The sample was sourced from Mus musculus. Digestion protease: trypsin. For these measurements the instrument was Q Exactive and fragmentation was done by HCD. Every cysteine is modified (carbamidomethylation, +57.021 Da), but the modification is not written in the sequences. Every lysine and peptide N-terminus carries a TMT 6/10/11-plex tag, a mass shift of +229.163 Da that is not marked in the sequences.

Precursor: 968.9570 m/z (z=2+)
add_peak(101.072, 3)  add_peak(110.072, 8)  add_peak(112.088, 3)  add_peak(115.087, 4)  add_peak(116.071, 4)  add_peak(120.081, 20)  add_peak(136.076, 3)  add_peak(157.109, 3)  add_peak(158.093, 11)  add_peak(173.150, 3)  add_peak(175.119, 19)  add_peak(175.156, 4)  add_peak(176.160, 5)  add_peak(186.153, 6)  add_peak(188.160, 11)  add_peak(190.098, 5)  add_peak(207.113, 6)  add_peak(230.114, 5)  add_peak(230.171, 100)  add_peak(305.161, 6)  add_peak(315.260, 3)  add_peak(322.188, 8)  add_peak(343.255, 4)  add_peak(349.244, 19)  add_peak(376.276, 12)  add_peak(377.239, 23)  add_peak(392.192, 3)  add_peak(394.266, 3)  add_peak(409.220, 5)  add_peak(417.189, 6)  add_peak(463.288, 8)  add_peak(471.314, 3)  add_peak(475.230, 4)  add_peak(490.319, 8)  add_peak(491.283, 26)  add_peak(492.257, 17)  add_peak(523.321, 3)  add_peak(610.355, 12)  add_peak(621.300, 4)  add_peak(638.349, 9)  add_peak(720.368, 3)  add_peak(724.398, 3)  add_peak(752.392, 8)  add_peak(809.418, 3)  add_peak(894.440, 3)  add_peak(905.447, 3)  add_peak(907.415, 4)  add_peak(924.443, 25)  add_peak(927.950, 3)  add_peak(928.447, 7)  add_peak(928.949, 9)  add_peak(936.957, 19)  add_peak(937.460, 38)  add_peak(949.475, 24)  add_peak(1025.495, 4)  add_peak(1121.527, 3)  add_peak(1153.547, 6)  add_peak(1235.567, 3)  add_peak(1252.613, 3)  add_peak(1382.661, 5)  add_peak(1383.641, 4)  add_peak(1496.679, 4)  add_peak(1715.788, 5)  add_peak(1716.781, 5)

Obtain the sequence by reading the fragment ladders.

The 2+ precursor ion, m/z 968.9570, has neutral mass 1935.899 Da.

Reading from the C-terminal end, the y series starts at water plus a proton (19.018):
y1 175.119: +156.101 = R
y2 322.188: +147.069 = F
y3 409.220: +87.032 = S
Last y -> MH+ (whole peptide): 1527.69 = residues not identified by this step

The b ions, taken from the N-terminus, build up from a proton (1.007):
b1 377.239: +376.232 = F with the terminal +229.16
b2 491.283: +114.044 = N
b3 638.349: +147.066 = F
b4 752.392: +114.043 = N
b5 809.418: +57.026 = G
b6 924.443: +115.025 = D
b7 1025.495: +101.052 = T
b8 1153.547: +128.052 = Q
b9 1252.613: +99.066 = V

b 1252.613 plus y 409.220 differs from the neutral mass plus two protons by 276.08 = maybe E + M(+15.99); order not shown

From these steps alone: FNFNGDTQV(276.08 Da)SFR.

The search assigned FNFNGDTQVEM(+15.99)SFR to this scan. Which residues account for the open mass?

Gap 276.08 -> EM(+15.99) (276.078)
The whole peptide comes to 1935.899 Da, against 1935.899 measured.

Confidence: almost certain
Ions assigned: {"230.17": "tag ion", "937.46": "p-64(2+) M+1", "491.28": "b2", "924.44": "b6", "949.48": "y8-64", "377.24": "b1", "120.08": "imm(F)", "936.96": "p-64(2+)", "349.24": "a1", "175.12": "y1", "492.26": "y4-64", "610.36": "a3", "158.09": "y1-17", "638.35": "b3", "322.19": "y2", "752.39": "b4", "463.29": "a2", "305.16": "y2-17", "1153.55": "b8", "409.22": "y3", "907.42": "b6-17", "1025.50": "b7", "1496.68": "y13-64", "621.30": "y5-64", "392.19": "y3-17", "1121.53": "y10-64", "724.40": "a4", "809.42": "b5", "112.09": "imm(R-17)", "1235.57": "y11-64", "101.07": "imm(Q)", "720.37": "y6-64", "157.11": "y1-18", "1252.61": "b9"}